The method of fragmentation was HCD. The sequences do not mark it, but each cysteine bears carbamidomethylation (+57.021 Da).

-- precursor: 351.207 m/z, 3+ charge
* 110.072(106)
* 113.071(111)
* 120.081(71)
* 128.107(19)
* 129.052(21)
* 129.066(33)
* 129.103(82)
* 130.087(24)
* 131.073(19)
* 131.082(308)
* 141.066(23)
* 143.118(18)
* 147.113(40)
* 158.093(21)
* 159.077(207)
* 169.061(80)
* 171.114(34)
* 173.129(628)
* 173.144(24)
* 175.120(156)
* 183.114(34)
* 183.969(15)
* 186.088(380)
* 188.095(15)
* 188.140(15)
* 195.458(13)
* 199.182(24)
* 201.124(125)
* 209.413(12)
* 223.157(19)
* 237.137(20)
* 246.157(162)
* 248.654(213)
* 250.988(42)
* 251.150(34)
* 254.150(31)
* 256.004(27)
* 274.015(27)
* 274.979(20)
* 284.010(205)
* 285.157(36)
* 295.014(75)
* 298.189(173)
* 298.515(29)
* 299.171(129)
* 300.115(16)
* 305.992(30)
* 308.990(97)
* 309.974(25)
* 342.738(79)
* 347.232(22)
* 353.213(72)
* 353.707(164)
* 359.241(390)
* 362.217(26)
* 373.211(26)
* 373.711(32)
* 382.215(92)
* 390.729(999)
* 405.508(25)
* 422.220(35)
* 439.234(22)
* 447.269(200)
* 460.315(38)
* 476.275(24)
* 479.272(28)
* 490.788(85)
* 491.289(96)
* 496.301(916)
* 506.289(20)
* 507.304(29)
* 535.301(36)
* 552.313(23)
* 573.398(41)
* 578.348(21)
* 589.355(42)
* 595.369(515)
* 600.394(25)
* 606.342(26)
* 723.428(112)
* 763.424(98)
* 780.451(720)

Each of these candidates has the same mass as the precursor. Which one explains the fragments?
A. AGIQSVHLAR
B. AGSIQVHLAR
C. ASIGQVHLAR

It is C, ASIGQVHLAR. Per candidate, the matched b and y ions number 9 for A, 11 for B and 14 for C.

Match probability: 99%
Peak identities: 390.729 y7(2+); 496.301 y4; 780.451 y7; 173.129 int. SI-28; 595.369 y5; 359.241 y3; 186.088 int. GQ; 131.082 a2; 248.654 y4(2+); 159.077 b2; 447.269 y8(2+); 298.189 y5(2+); 353.707 y6-17(2+); 246.157 y2; 175.120 y1; 299.171 int. IGQ; 201.124 int. SI; 723.428 y6; 110.072 H immonium; 763.424 y7-17; 491.289 y9(2+) iso1; 382.215 y7-17(2+); 490.788 y9(2+); 285.157 int. GQV; 251.150 int. HL; 171.114 int. IG; 183.114 int. SI-18; 254.150 b3-18; 298.515 y8(3+); 479.272 y4-17; 362.217 y6(2+); 141.066 b2-18; 439.234 b5-18; 578.348 y5-17; 158.093 y1-17; 237.137 int. VH; 223.157 int. HL-28; 143.118 int. IG-28